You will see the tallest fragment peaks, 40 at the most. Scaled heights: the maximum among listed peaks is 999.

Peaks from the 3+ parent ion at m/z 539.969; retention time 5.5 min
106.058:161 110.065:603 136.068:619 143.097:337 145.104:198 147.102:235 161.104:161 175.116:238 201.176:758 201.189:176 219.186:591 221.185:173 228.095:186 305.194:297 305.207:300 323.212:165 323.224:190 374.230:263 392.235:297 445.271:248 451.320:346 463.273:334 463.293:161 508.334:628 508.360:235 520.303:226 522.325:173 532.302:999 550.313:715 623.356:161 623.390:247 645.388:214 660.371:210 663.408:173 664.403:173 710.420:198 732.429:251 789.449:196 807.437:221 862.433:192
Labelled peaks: {"451.32": "y1", "508.33": "y2", "623.36": "y3", "392.24": "b1", "463.27": "b2", "550.31": "b3", "663.41": "b4", "807.44": "b6", "445.27": "b2-18", "532.30": "b3-18", "645.39": "b4-18", "732.43": "b5-18", "789.45": "b6-18", "522.33": "a3", "305.21": "tag ion"}
Peptide: (+304.21)-SASLSGTSDGK(+304.21)
Est. probability: 99%
Formula: C53[13C]14H116N18[15N]2O25; Order not shown by the fragments: S5-G6, T7-S8

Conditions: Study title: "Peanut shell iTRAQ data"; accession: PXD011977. The sample is from Arachis hypogaea. Recorded for this sample: run type: fraction series; material: shell; extract: high-pH reversed-phase peptide fraction; itraq channels: mixed treatment conditions. Proteolysis: trypsin. Analysis was carried out on TripleTOF 5600.